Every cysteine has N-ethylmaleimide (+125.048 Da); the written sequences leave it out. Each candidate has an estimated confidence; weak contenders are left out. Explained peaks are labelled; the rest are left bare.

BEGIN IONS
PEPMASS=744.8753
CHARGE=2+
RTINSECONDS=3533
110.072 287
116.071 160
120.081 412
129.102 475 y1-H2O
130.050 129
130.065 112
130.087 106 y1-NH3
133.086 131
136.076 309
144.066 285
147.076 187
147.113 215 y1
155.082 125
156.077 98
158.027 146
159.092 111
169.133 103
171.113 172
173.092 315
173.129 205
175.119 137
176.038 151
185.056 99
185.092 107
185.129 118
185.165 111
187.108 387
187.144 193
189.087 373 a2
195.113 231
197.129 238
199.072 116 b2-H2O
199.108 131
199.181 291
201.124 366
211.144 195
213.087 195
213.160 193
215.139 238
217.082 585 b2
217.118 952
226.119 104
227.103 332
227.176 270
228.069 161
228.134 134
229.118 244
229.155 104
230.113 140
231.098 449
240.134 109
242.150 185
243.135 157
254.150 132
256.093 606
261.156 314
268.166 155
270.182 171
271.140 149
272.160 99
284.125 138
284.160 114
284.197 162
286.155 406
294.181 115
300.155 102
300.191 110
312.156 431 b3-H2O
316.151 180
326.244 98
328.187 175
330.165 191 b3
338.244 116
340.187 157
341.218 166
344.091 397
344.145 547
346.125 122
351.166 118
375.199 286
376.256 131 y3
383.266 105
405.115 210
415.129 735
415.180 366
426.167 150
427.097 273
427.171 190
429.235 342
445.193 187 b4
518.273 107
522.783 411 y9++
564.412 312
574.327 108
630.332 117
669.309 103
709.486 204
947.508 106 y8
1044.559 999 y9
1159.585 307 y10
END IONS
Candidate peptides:
- DTLDPDDLLDTKK (99%)
Formula: C63H105N15O26
Precursor mass error: +0.4 ppm
Explained intensity: 20%
Bonds covered: 6 of 12
Measured neutral mass: 1487.736 Da

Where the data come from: Organism of origin: Caenorhabditis elegans. Study of how proteasome loss changes ubiquitinated peptides in young adult Caenorhabditis elegans. Day-5 adult worms were fed control vector RNAi or rpn-6 RNAi, and diGly-modified peptides were enriched and quantified label-free. The sample: material: whole worms; genotype: wild type; time: day 5 of adulthood; extract: diGly (K-ε-GG) peptide enrichment; treatment: vector RNAi (control). Digestion: trypsin. Mass spectrometer Q Exactive HF, fragmentation HCD.